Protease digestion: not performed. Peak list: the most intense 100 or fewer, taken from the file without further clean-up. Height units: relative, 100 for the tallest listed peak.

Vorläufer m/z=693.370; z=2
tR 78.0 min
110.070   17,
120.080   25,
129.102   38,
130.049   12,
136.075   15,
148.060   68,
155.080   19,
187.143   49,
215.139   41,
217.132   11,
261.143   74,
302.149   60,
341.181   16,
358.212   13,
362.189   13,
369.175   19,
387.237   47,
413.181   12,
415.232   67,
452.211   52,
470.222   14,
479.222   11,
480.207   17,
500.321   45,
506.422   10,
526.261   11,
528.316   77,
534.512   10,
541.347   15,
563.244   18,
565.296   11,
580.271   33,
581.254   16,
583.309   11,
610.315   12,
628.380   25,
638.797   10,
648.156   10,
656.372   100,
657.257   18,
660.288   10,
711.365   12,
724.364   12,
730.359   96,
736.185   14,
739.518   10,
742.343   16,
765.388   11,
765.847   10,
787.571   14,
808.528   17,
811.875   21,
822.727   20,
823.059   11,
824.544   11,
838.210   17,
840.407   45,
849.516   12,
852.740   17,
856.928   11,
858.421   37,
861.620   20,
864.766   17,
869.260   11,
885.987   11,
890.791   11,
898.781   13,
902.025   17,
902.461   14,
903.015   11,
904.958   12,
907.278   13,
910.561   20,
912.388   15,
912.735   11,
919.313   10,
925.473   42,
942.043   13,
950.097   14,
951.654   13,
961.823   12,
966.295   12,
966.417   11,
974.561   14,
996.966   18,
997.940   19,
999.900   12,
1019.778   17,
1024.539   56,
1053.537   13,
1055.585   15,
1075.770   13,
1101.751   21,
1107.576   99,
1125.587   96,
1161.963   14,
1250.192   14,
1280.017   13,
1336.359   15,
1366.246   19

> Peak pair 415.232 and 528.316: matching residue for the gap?
It works out to 113.084, which fits leucine or isoleucine (L/I) (residue mass 113.084).

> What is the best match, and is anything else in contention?
GPFLIQPDGVTLE
Confidence: 99%

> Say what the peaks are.
120.080: imm(F), 130.049: y1-H2O, 148.060: y1, 155.080: b2, 187.143: TL-CO internal, 215.139: TL internal, 261.143: y2, 302.149: b3, 358.212: PFL internal, 362.189: y3, 369.175: PDGV internal, 387.237: a4, 415.232: b4, 470.222: PDGVT internal, 500.321: a5, 528.316: b5, 583.309: PDGVTL internal, 628.380: a6, 656.372: b6, 730.359: y7, 840.407: y8-H2O, 858.421: y8, 925.473: b9, 1024.539: b10, 1107.576: b11-H2O, 1125.587: b11

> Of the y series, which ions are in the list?
y1, y2, y3, y7 and y8.

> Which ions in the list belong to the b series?
b2, b3, b4, b5, b6, b9, b10 and b11.